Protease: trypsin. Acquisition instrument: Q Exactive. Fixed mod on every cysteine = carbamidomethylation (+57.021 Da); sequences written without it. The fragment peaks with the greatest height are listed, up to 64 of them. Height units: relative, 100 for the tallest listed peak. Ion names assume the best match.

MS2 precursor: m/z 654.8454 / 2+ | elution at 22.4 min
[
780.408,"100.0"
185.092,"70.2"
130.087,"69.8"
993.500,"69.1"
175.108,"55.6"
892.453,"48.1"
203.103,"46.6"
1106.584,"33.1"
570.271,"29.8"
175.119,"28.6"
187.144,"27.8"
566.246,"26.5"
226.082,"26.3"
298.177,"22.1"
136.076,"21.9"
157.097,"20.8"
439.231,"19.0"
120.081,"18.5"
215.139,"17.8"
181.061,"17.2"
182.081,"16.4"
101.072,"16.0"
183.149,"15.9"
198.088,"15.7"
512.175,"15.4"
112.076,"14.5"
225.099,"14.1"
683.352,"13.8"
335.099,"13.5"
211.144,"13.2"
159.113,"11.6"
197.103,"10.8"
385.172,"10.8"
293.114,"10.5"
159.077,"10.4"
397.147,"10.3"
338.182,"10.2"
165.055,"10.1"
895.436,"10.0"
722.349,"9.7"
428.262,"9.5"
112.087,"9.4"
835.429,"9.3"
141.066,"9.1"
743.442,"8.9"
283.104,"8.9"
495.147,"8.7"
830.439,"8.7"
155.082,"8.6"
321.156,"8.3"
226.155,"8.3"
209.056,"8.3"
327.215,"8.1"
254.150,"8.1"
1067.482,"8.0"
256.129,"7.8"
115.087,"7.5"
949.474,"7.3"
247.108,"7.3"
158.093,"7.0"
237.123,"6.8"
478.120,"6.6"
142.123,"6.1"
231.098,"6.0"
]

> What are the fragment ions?
- y1, 182.081
- y5, 566.246
- y6, 722.349
- y7, 835.429
- y8, 892.453
- y9, 993.500
- y10, 1106.584
- b2, 203.103
- b7, 743.442
- y2-H2O, 293.114
- b2-H2O, 185.092
- b3-H2O, 298.177
- a2, 175.108
- PGT internal, 256.129
- GLR internal, 327.215
- PGTE internal, 385.172
- TGLR internal, 428.262
- imm(R-NH3), 112.087
- imm(Y), 136.076

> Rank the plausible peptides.
TTLTGLRPGTEY (confidence 0.99)

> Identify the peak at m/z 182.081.
m/z 182.081 is assigned as y1, that is, the last residue (Y), charge 1+.

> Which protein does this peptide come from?
Tenascin (Tnc, Q80YX1), residues 950 to 961.

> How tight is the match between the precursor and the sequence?
Referenced to the computed m/z of 654.8433, the error is +3.1 ppm.

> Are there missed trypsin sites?
Zero missed sites.